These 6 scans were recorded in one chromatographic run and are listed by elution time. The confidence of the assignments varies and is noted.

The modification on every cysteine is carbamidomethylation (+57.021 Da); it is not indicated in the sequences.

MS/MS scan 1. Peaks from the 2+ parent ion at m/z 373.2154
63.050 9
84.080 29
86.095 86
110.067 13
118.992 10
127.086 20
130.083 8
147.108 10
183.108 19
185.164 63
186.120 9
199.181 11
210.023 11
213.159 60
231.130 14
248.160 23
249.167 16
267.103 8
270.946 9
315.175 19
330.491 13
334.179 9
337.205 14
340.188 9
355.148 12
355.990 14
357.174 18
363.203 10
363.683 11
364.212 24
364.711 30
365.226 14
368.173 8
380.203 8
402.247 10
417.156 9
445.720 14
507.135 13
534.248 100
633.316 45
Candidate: unknown
Neutral mass: 744.416 Da

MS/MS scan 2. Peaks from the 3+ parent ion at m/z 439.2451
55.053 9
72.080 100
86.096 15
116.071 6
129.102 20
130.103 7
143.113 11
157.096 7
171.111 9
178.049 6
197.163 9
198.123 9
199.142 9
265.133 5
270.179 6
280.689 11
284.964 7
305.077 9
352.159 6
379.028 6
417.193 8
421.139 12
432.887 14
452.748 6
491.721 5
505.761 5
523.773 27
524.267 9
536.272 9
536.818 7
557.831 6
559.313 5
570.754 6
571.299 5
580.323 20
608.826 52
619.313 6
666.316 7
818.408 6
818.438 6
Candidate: VGIVEEEEKRK
Confidence: 0.90
Modifications: none
Elemental formula: C56H98N16O20
Explained intensity: 54%
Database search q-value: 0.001
Neutral mass: 1314.713 Da
Assigned peaks:
818.438 y6
523.773 y8^2+
580.323 y9^2+
608.826 y10^2+
157.096 b2
270.179 b3
129.102 a2
171.111 int(GI)
72.080 imm V
86.096 imm L/I

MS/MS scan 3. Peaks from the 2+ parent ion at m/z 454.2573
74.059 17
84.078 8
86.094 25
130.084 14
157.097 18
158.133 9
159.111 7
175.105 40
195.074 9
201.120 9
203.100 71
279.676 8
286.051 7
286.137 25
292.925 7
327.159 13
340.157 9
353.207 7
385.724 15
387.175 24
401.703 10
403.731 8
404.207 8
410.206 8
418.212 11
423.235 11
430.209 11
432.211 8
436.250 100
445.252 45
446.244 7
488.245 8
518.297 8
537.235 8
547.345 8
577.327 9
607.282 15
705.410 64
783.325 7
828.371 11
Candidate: TTTGSVTLK
Confidence: 0.85
Modifications: none
Elemental formula: C38H70N10O15
Explained intensity: 47%
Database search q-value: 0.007
Neutral mass: 906.500 Da
Assigned peaks:
547.345 y5
705.410 y7
353.207 y7^2+
403.731 y8^2+
203.100 b2
130.084 y1-NH3
286.137 b3-H2O
74.059 a1
175.105 a2
445.252 precursor-H2O^2+
201.120 int(VT)
86.094 imm L/I

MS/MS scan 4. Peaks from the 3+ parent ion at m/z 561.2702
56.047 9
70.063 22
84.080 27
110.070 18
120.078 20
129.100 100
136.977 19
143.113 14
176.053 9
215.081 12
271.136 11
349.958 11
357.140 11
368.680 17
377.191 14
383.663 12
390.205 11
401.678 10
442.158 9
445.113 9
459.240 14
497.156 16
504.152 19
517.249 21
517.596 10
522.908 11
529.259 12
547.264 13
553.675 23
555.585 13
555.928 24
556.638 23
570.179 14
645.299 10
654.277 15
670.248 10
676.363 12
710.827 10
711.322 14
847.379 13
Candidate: KLESSAHYNADFGKD
Confidence: 0.60
Neutral mass: 1680.789 Da
Assigned peaks:
377.191 b7^2+
710.827 b13^2+
368.680 b7-NH3^2+
555.585 precursor-NH3^3+
84.080 imm K-NH3
110.070 imm H
120.078 imm F

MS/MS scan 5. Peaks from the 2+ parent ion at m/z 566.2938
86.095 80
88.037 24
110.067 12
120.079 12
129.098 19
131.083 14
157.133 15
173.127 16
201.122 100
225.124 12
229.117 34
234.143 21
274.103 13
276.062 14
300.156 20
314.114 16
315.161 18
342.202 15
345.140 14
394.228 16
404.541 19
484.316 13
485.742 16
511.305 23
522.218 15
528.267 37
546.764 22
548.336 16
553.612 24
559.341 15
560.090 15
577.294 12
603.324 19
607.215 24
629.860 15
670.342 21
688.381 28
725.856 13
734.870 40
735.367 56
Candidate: GTDAVEILEGK
Confidence: 0.90
Modifications: none
Elemental formula: C48H82N12O19
Explained intensity: 24%
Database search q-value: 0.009
Neutral mass: 1130.573 Da
Assigned peaks:
559.341 y5
688.381 y6
394.228 y7^2+
274.103 b3
345.140 b4
315.161 y3-H2O
300.156 int(AVE)
342.202 int(VEI)
86.095 imm L/I

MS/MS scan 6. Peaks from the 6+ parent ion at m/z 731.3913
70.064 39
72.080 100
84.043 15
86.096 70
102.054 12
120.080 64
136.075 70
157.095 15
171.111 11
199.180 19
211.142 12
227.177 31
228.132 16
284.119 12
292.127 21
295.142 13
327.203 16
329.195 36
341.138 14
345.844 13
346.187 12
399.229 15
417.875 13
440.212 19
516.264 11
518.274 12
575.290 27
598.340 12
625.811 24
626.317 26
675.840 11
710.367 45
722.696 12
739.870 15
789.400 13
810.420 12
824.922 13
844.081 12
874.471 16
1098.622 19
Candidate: LLEPIKEQFPIISYADFYQLAGVVAVEVTGGPEVPFHPGR
Confidence: 0.90
Modifications: none
Elemental formula: C207H312N48O57
Explained intensity: 84%
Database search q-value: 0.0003
Neutral mass: 4382.304 Da
Assigned peaks:
329.195 y3
710.367 y6
518.274 y9^2+
345.844 y9^3+
575.290 y11^2+
625.811 y12^2+
739.870 y14^2+
789.400 y15^2+
824.922 y16^2+
874.471 y17^2+
227.177 b2
1098.622 b9
598.340 b10^2+
199.180 a2
157.095 int(GV)
171.111 int(VA)
211.142 int(PI)
228.132 int(AGV)
292.127 int(YQ)
327.203 int(AGVV)
70.064 imm P
72.080 imm V
84.043 imm E-H2O
86.096 imm L/I
102.054 imm E
120.080 imm F
136.075 imm Y
626.317 y12^2+ 13C

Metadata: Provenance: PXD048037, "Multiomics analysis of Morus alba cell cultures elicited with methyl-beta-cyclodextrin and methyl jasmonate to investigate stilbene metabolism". Source species: Morus alba. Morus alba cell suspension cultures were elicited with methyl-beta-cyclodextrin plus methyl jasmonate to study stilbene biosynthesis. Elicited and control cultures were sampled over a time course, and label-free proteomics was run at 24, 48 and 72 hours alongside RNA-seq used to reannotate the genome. Recorded for this sample: material: suspension culture cells; extract: total protein, phenol extraction, tryptic digest. Protein digestion was performed with trypsin. Note that the data were acquired on 6550 iFunnel Q-TOF LC/MS with CID fragmentation.